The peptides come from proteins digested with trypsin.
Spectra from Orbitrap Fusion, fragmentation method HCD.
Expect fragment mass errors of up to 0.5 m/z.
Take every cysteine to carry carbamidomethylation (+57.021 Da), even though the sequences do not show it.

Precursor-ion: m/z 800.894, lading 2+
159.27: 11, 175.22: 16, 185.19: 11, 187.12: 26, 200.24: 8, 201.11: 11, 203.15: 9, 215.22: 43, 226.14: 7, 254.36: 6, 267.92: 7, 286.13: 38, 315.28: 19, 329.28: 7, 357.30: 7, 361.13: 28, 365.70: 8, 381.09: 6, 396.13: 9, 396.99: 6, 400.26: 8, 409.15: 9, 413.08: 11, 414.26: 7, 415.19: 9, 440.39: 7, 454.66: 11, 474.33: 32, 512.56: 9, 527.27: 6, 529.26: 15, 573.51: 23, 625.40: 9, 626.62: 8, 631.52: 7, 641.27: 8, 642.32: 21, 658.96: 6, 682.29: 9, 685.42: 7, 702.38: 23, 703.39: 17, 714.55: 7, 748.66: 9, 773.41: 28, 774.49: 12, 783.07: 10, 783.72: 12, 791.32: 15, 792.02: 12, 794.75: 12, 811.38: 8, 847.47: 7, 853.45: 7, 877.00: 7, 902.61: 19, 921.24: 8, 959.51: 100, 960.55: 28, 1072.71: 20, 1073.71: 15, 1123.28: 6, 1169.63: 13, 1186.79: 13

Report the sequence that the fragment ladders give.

With a charge of 2+, the precursor at m/z 800.894 amounts to 1599.773 Da as a neutral molecule.

y series, C-terminal residue first, counted from water plus a proton (19.018):
y1 175.22: +156.20 = R
y ion 361.13: +185.91 = possibly W, or A + D, or E + G, or S + V
y ion 474.33: +113.20 = L/I
y ion 573.51: +99.18 = V
y ion 702.38: +128.87 = E
y ion 773.41: +71.03 = A
y ion 902.61: +129.20 = E
y ion 959.51: +56.90 = G
y ion 1072.71: +113.20 = L/I
y ion 1186.79: +114.08 = N
Gap between the last y ion and the whole peptide (MH+): 413.99 = a gap of unknown composition

b ions, from the N-terminus, starting at a proton (1.007):
b2 215.22: +214.21 = possibly D + V, or L/I + T
b3 286.13: +70.91 = A
b4 415.19: +129.06 = E
b5 529.26: +114.07 = N
b6 642.32: +113.06 = L/I

Result: (214.21 Da)AENLGEAEVL(185.91 Da)R, incomplete where a mass is shown. L stands for leucine or isoleucine, which have the same mass.

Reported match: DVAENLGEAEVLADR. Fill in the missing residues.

214.21: DV, 214.095 by calculation
185.91: AD, 186.064 by calculation
Calculated mass 1599.774 Da; observed 1599.773 Da.

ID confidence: confident, 99%
Fragment assignments: 175.22 = y1, 361.13 = y3, 474.33 = y4, 573.51 = y5, 702.38 = y6, 773.41 = y7, 902.61 = y8, 959.51 = y9, 1072.71 = y10, 1186.79 = y11, 215.22 = b2, 286.13 = b3, 415.19 = b4, 529.26 = b5, 642.32 = b6, 685.42 = y6-NH3, 1169.63 = y11-NH3, 625.40 = b6-NH3, 682.29 = b7-NH3, 811.38 = b8-NH3, 187.12 = a2, 792.02 = precursor-H2O²⁺, 774.49 = y7 isotope, 960.55 = y9 isotope, 1073.71 = y10 isotope